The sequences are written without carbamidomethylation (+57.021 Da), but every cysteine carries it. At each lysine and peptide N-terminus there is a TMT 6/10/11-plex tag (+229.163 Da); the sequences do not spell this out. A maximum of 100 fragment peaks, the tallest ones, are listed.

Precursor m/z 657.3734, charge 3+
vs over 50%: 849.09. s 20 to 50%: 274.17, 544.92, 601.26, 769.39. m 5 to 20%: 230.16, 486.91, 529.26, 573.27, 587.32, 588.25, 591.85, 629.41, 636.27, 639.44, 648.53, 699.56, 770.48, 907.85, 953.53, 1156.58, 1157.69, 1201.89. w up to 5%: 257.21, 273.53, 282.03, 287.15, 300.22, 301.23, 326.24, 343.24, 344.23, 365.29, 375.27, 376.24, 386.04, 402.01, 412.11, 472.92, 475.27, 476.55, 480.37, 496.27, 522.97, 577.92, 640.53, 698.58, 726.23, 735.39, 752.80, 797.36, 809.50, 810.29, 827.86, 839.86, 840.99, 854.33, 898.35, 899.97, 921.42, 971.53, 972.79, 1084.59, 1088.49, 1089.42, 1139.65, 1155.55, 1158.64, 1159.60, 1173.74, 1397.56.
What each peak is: y2-NH3 = 257.21, y2 = 274.17, y7-H2O^2+ = 376.24, b7^2+ = 544.92, y5 = 573.27, b8^2+ = 601.26, y11^2+ = 629.41, b10^2+ = 699.56, y7 = 769.39, y7 13C = 770.48, b13^2+ = 849.09, b7 = 1088.49, b7 13C = 1089.42, y10 = 1156.58, y10 13C = 1157.69
Peptide: RLLTTCNIPVPSDVR 99%
PTMs: only the fixed ones
Molecular formula: C82[13C]4H149N24[15N]O25S
Calculated mass: 1969.0982 Da
Error: +0.1 ppm
Share of listed intensity explained: 60%
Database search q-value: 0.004
Source protein: Phosphoglycerate kinase (pgk, Q8XD03)

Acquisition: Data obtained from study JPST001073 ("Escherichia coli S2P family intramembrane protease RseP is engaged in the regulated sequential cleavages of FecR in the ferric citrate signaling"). Source species: Escherichia coli. Sample details: strain: K-12 ΔrseA ΔrseP (KK377); material: cells; extract: membrane fraction; medium: L broth with 0.4% glucose, 1 mM IPTG, 1 mM cAMP; time: mid-log phase; method: TMT 6-plex, SPS-MS3, Orbitrap Fusion Lumos, CID ion trap MS2; tmt channels: RseP wild type and RseP(E23Q) mutant, 3 replicates each. The digestion used trypsin. MS2 resolution: low (0.5 m/z tolerance).